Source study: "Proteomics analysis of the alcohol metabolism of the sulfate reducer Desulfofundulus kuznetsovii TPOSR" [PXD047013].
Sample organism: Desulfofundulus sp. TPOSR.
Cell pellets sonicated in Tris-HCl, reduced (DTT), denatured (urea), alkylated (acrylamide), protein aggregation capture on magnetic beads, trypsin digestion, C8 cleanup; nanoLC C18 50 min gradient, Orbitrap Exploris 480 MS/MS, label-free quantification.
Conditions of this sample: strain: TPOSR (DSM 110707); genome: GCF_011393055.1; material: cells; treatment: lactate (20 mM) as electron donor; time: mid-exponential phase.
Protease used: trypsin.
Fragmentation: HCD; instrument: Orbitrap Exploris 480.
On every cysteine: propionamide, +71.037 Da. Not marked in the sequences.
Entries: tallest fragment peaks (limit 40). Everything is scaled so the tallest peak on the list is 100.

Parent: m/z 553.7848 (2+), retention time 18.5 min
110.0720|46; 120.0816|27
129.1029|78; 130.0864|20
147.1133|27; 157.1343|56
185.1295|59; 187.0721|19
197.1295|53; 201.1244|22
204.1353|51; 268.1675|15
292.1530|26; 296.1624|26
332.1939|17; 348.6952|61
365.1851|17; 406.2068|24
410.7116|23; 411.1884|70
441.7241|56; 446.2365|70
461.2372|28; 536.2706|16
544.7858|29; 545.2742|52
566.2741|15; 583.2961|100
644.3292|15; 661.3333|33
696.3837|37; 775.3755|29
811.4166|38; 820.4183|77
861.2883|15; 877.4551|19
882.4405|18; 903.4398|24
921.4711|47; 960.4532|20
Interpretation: (-17.03)-QLADLHNQGK
Assignment confidence: very high, 99%
Lower-ranked matches: none
Theoretical neutral mass: 1105.5516 Da; Bonds covered: 8 of 9; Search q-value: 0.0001; Neutral mass: 1105.555 Da
Peak identities:
110.0720|46 = Imm-H; 120.0816|27 = unknown
129.1029|78 = y1-H2O; 130.0864|20 = y1-NH3
147.1133|27 = y1; 157.1343|56 = internal-LA-CO
185.1295|59 = internal-LA; 187.0721|19 = internal-AD
197.1295|53 = a2; 201.1244|22 = unknown
204.1353|51 = y2; 268.1675|15 = a3
292.1530|26 = y5^2; 296.1624|26 = b3
332.1939|17 = y3; 348.6952|61 = y6^2
365.1851|17 = unknown; 406.2068|24 = y7^2
410.7116|23 = unknown; 411.1884|70 = b4
441.7241|56 = y8^2; 446.2365|70 = y4
461.2372|28 = unknown; 536.2706|16 = unknown
544.7858|29 = precursor-H2O^2; 545.2742|52 = precursor-NH3^2
566.2741|15 = y5-NH3; 583.2961|100 = y5
644.3292|15 = unknown; 661.3333|33 = b6
696.3837|37 = y6; 775.3755|29 = b7
811.4166|38 = y7; 820.4183|77 = unknown
861.2883|15 = unknown; 877.4551|19 = unknown
882.4405|18 = y8; 903.4398|24 = b8
921.4711|47 = unknown; 960.4532|20 = b9